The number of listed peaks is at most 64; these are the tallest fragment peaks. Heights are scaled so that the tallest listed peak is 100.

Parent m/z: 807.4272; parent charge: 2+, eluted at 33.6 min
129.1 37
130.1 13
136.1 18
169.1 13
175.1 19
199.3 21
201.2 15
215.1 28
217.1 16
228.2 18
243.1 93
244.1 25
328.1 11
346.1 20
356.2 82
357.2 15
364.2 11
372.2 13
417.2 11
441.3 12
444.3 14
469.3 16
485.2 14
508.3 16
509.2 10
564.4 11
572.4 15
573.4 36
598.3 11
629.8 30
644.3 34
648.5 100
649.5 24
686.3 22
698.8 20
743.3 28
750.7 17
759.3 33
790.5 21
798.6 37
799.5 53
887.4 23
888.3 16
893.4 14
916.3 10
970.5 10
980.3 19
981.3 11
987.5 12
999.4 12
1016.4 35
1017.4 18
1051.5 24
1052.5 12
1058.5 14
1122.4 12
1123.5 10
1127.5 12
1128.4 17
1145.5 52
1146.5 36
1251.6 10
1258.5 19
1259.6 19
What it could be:
* IELIEEKDAGRGLGN	firm, 99%
Modifications: none
Molecular formula: C68H116N20O25
Precursor error: -1.4 ppm
Bond coverage: 7 of 14
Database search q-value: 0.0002
Peak assignments:
243.1 → b(2)
356.2 → b(3)
1145.5 → y(11)
798.6 → parent-H2O^2+
1146.5 → y(11) isotope
573.4 → y(11)^2+ or y(6)
1016.4 → y(10)
644.3 → y(7)
759.3 → y(8)
629.8 → y(12)^2+
215.1 → a(2)
887.4 → y(9)
1258.5 → y(12)
1017.4 → y(10) isotope
888.3 → y(9) isotope
469.3 → b(4)
357.2 → b(3) isotope
444.3 → y(9)^2+
441.3 → a(4)
1127.5 → y(11)-H2O
999.4 → y(10)-NH3
598.3 → b(5)
970.5 → b(8)

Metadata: Protein digestion was performed with trypsin. The spectra come from Orbitrap Fusion, and fragmentation was by HCD. Fragment tolerance: 0.5 m/z.